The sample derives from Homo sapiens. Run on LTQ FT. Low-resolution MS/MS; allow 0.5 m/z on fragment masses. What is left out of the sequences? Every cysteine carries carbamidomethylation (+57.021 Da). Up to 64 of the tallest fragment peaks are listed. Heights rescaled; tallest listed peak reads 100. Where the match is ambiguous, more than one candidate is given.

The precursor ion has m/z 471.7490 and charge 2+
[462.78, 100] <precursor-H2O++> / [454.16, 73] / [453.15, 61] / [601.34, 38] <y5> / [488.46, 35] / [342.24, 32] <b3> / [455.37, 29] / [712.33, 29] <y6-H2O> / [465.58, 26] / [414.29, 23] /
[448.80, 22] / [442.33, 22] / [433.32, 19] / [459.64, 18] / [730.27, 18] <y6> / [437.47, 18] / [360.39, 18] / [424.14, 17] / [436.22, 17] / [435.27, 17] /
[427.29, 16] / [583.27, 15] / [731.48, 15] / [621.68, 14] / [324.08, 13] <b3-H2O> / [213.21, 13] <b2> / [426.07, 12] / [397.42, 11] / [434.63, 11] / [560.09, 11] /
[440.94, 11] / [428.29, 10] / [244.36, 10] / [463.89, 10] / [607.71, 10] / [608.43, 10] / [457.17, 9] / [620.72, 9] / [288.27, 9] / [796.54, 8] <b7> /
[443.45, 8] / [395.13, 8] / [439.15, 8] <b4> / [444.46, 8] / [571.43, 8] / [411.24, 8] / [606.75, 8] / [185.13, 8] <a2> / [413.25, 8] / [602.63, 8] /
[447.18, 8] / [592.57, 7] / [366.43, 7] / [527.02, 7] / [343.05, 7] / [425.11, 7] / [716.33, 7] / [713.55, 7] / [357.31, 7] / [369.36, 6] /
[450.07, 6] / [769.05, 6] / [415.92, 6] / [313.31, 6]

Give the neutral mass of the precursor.
A neutral mass of 941.483 Da follows from (m/z − 1.00728) × 2.

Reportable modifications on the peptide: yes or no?
Yes, the peptide bears oxidation on P2.

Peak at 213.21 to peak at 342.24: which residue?
Between the peaks lies a gap of 129.03, matching glutamate (E), for which the residue mass is 129.04.

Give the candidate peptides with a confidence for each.
VP[+15.9949]EPDNKK, highly likely, 90%; alternatively VIEESTHK, less likely, 5%
More than one sequence is compatible with the scan.

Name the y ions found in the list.
y5 and y6.

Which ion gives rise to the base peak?
The ion at m/z 462.78 is precursor-H2O++, corresponding to the whole peptide after loss of water.

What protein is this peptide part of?
DNA topoisomerase 1 (TOP1, P11387), residues 185 to 192.

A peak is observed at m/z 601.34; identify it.
The ion y5 accounts for m/z 601.34: the last 5 residues (PDNKK), charge 1+.